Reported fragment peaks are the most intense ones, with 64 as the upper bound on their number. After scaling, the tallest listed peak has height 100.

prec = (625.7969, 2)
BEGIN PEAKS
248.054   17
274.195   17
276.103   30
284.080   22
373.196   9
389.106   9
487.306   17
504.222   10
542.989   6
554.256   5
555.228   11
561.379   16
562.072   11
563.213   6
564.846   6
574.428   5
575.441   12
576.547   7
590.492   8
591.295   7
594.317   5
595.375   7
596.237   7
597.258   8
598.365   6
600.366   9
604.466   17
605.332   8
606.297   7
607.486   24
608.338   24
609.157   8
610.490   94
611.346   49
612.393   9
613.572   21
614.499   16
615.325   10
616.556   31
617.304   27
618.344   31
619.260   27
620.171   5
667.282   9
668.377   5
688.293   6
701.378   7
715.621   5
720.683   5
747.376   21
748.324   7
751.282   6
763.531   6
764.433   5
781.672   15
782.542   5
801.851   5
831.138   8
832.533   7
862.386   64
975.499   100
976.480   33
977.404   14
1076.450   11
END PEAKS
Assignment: TC[+71.0371]LDEMNVVR 90%
Taxon: Mus musculus | Observed mass: 1249.579 Da
Peak assignments: 274.195 [y2], 276.103 [b2], 487.306 [y4], 504.222 [b4], 617.304 [parent-17^2+], 618.344 [y5], 747.376 [y6], 862.386 [y7], 975.499 [y8], 977.404 [b8], 1076.450 [b9]

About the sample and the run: Organism of origin: Mus musculus. Recombinant His-tagged mouse ISM1 protein, purified; LC-MS on an Agilent 6220 time-of-flight instrument. Conditions of this sample: material: purified recombinant protein (ISM1-His); genotype: recombinant His-tagged Ism1; method: LC-MS, 6220 time-of-flight. The digestion used trypsin. The fragmentation method was CID.